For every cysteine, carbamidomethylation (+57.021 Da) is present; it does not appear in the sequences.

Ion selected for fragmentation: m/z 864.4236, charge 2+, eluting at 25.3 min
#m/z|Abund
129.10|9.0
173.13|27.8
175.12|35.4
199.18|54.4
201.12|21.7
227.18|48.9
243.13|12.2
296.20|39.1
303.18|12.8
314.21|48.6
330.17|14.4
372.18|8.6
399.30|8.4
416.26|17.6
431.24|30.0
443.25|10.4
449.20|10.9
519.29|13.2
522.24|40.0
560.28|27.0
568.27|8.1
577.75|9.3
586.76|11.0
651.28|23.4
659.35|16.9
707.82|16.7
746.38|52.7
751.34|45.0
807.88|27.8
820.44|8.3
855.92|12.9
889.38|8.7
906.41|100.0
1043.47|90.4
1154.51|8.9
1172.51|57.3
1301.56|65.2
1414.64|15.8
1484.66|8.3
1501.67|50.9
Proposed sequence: ILSIEEHCSVEQQR
Reliability: secure, 99%
Modified residues: only the fixed ones; Theoretical neutral mass: 1726.8308 Da; Mass error: +1.0 ppm; Explained intensity: 91%; Bonds covered: 13 of 13; Protein: 1-phosphatidylinositol 4,5-bisphosphate phosphodiesterase gamma-2 (PLCG2, P16885); Location: 402-415; Taxon: Homo sapiens; Residues the ladder does not order: none
Identified fragments: 173.13 -> internal-LS-28, 175.12 -> y1, 199.18 -> a2, 201.12 -> internal-LS, 227.18 -> b2, 243.13 -> internal-IE, 296.20 -> b3-18, 303.18 -> y2, 314.21 -> b3, 330.17 -> internal-SIE, 372.18 -> internal-IEE, 431.24 -> y3, 443.25 -> internal-LSIE, 522.24 -> y8^2+, 560.28 -> y4, 577.75 -> y9-18^2+, 586.76 -> y9^2+, 651.28 -> y10^2+, 659.35 -> y5, 707.82 -> y11^2+, 746.38 -> y6, 751.34 -> y12^2+, 807.88 -> y13^2+, 889.38 -> y7-17, 906.41 -> y7, 1043.47 -> y8, 1154.51 -> y9-18, 1172.51 -> y9, 1301.56 -> y10, 1414.64 -> y11, 1501.67 -> y12

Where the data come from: The sample derives from Homo sapiens. Conditions of this sample: clinical group: histologically normal; time: adult; material: monocytes; extract: basic reversed-phase peptide fractionation; method: basic reversed-phase fractionation, LTQ Orbitrap Elite; fraction: 07. Dissociation method: HCD.